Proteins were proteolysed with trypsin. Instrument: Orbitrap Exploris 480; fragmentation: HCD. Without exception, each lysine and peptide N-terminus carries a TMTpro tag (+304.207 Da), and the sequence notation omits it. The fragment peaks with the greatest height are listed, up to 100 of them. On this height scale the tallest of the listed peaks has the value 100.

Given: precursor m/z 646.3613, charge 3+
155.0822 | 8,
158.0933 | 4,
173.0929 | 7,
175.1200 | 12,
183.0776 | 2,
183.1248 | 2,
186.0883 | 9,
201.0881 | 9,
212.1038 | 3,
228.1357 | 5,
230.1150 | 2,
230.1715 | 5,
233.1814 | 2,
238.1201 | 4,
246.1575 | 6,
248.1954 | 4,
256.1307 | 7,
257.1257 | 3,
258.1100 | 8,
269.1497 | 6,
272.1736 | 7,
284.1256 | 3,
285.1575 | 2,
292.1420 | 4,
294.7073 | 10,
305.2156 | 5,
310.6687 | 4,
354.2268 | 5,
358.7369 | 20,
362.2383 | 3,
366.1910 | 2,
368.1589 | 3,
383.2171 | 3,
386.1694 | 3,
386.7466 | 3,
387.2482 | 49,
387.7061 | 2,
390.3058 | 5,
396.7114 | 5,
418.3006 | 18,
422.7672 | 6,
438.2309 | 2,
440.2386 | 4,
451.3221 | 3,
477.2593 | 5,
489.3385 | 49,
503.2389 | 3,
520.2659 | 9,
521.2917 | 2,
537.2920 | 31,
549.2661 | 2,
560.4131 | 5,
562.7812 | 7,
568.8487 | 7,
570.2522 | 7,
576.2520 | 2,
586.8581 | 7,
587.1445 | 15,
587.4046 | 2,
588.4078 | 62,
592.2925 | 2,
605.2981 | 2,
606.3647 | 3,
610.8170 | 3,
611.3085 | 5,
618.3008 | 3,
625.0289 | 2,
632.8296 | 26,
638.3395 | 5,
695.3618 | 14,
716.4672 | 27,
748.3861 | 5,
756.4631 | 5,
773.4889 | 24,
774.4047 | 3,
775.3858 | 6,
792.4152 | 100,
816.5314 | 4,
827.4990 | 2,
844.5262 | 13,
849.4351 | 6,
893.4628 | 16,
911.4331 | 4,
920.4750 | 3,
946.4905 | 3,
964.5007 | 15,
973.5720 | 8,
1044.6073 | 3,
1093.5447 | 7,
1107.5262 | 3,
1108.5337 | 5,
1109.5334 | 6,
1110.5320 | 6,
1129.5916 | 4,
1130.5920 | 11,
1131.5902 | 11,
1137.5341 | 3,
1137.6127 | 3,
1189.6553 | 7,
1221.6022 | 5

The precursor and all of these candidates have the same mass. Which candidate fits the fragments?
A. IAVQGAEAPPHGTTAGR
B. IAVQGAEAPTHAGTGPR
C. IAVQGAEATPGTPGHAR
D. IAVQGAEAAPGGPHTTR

(C)

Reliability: very strong
Marked peaks: [(155.08, "int PG"), (158.09, "y_1-NH3"), (173.09, "int AT"), (175.12, "y_1"), (183.08, "int AE-H2O"), (186.09, "int QG"), (201.09, "int AE"), (228.14, "int VQ"), (238.12, "int TPG-H2O"), (246.16, "y_2"), (256.13, "int TPG"), (257.13, "int QGA"), (258.11, "int GAE"), (269.15, "y_5 2+"), (285.16, "int VQG"), (292.14, "int PGH"), (305.22, "intact tag"), (310.67, "y_6-H2O 2+"), (366.19, "y_3-NH3"), (383.22, "y_3"), (386.17, "int QGAE"), (387.71, "y_8-H2O 2+"), (390.31, "a_1"), (396.71, "y_8 2+"), (418.30, "b_1"), (438.23, "y_9-H2O 2+"), (440.24, "y_4"), (489.34, "b_2"), (520.27, "y_5-NH3"), (537.29, "y_5"), (560.41, "a_3"), (588.41, "b_3"), (611.31, "y_13 2+"), (638.34, "y_6"), (695.36, "y_7"), (716.47, "b_4"), (756.46, "b_5-NH3"), (773.49, "b_5"), (774.40, "y_8-H2O"), (775.39, "y_8-NH3"), (792.42, "y_8"), (816.53, "a_6"), (827.50, "b_6-NH3"), (844.53, "b_6"), (893.46, "y_9"), (946.49, "y_10-H2O"), (964.50, "y_10"), (973.57, "b_7"), (1044.61, "b_8"), (1093.54, "y_11"), (1221.60, "y_13")]